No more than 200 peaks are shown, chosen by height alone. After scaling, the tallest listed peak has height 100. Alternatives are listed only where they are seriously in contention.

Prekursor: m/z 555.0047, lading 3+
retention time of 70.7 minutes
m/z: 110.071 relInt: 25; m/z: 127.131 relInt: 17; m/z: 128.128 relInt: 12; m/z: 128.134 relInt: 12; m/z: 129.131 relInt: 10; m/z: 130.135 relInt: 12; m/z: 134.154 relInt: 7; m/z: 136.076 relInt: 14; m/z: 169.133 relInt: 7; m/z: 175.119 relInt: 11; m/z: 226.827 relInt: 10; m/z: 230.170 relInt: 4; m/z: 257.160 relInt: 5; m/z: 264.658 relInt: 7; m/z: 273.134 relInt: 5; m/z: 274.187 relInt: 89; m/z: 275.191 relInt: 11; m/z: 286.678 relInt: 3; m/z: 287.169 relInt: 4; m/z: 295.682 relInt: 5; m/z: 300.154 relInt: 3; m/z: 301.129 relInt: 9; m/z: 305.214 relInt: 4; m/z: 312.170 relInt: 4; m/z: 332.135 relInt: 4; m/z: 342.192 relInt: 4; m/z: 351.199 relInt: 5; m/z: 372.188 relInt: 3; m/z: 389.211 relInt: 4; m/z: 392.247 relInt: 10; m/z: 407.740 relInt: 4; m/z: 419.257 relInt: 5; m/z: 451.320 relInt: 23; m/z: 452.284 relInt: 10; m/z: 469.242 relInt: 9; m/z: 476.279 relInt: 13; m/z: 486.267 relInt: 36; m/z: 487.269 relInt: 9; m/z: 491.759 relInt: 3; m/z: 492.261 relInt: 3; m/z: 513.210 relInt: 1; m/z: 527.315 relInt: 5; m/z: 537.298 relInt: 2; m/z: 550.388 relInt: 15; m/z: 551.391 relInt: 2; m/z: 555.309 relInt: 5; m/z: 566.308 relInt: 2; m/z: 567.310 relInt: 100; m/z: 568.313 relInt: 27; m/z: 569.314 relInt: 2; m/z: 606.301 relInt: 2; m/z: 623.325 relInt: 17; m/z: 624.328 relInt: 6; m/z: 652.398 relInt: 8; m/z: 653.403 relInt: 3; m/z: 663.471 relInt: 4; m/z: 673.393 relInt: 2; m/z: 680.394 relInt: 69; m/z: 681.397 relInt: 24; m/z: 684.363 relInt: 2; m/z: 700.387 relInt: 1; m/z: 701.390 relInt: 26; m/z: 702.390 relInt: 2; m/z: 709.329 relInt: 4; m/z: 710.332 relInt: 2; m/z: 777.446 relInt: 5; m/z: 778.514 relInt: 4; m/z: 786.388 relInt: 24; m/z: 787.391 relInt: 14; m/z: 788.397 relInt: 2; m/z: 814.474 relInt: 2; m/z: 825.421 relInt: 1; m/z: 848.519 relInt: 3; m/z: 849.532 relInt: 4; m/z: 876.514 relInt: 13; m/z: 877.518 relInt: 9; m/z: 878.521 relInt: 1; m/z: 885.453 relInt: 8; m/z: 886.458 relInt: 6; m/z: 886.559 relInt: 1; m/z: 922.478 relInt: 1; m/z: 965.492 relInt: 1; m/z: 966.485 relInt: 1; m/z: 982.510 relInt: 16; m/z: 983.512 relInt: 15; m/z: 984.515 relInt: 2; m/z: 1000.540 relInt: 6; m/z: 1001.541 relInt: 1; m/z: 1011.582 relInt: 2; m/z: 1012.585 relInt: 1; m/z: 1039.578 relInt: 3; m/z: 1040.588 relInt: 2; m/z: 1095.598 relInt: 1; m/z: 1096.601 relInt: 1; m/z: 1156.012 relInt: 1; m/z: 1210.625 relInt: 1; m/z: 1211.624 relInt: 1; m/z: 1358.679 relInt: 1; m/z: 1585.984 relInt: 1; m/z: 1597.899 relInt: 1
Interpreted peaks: 127.13 tag reporter, 128.13 tag reporter, 128.13 tag reporter, 129.13 tag reporter, 130.14 tag reporter, 134.15 tag reporter, 305.21 intact tag, 419.26 b1, 451.32 y1, 476.28 b2, 550.39 y2, 551.39 y2 M+1, 663.47 y3, 673.39 a4, 684.36 b4-NH3, 701.39 b4, 702.39 b4 M+1, 814.47 b5, 849.53 y5, 1000.54 b7, 1001.54 b7 M+1, 1096.60 b8-NH3
Ranked matches:
1) [TMTpro]-NGPQLADLVK[TMTpro]	firm, 99%
Modified residues: a TMTpro tag on the N-terminus and a TMTpro tag on K10 | Calculated mass: 1661.9962 Da | Bond coverage: 7 of 9 | Precursor neutral mass: 1661.992 Da | Order not shown by the fragments: P3-Q4, A6-D7
Further peaks fit a co-eluting peptide: [TMTpro]-FDIPVYHPDVR/3 at m/z 554.64, with 175.12 y1, 274.19 y2, 389.21 y3, 486.27 y4, 567.31 b2, 623.33 y5, 680.39 b3, 777.45 b4, 786.39 y6, 876.51 b5, 885.45 y7, 982.51 y8, 1039.58 b6, 1095.60 y9, 1210.63 y10

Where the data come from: Digestion protease: trypsin. Instrument for these spectra: Orbitrap Fusion Lumos.